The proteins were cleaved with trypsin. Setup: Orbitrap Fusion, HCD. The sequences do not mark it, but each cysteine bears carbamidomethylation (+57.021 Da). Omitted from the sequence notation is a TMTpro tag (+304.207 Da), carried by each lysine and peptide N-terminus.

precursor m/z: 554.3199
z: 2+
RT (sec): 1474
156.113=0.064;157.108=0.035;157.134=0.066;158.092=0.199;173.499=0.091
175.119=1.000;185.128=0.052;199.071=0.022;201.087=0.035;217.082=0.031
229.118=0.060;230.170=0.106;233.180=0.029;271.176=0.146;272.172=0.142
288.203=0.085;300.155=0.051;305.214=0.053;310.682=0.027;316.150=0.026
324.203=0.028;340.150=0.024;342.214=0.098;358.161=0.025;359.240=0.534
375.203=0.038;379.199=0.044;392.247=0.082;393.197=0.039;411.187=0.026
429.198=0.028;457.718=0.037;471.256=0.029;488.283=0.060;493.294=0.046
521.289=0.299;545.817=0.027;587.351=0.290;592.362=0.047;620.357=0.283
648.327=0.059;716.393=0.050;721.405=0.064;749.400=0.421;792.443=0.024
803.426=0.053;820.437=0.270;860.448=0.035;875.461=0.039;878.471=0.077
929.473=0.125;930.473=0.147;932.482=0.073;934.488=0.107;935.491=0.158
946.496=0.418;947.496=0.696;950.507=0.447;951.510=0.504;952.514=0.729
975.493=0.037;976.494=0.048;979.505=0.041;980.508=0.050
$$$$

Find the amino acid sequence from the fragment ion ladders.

A precursor at m/z 554.3199 with charge 2+ means a neutral mass of 1106.625 Da.

From the C-terminus, the y series, with water plus one proton (19.018) as its origin:
y1 175.119: +156.101 = R
y2 288.203: +113.084 = L/I
y3 359.240: +71.037 = A
y4 488.283: +129.043 = E
y5 587.351: +99.068 = V
y6 716.393: +129.042 = E
Subtract the last y ion from the whole peptide (MH+): 391.24 = S with the terminal +304.21

b-ion ladder, read starting at the N-terminus, from a single proton (1.007):
b1 392.247: +391.240 = S with the terminal +304.21
b2 521.289: +129.042 = E
b3 620.357: +99.068 = V
b4 749.400: +129.043 = E
b5 820.437: +71.037 = A
Whole peptide (MH+, less water) minus the last b ion: 269.18 = maybe L/I + R; order not shown

The matched sequence, SEVEALR, has a theoretical mass of 1106.626 Da. Note that the steps do not separate L from I.

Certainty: 99%
Ion assignments:
* 157.108 = y1-H2O+
* 157.134 = int AL-CO
* 158.092 = y1-NH3+
* 175.119 = y1+
* 185.128 = int AL
* 201.087 = int EA
* 229.118 = int EV
* 271.176 = y2-NH3+
* 288.203 = y2+
* 300.155 = int VEA
* 305.214 = cleaved tag
* 340.150 = int EVE-H2O
* 342.214 = y3-NH3+
* 358.161 = int EVE
* 359.240 = y3+
* 392.247 = b1+
* 429.198 = int EVEA
* 471.256 = y4-NH3+
* 488.283 = y4+
* 493.294 = a2+
* 521.289 = b2+
* 587.351 = y5+
* 592.362 = a3+
* 620.357 = b3+
* 716.393 = y6+
* 721.405 = a4+
* 749.400 = b4+
* 792.443 = a5+
* 820.437 = b5+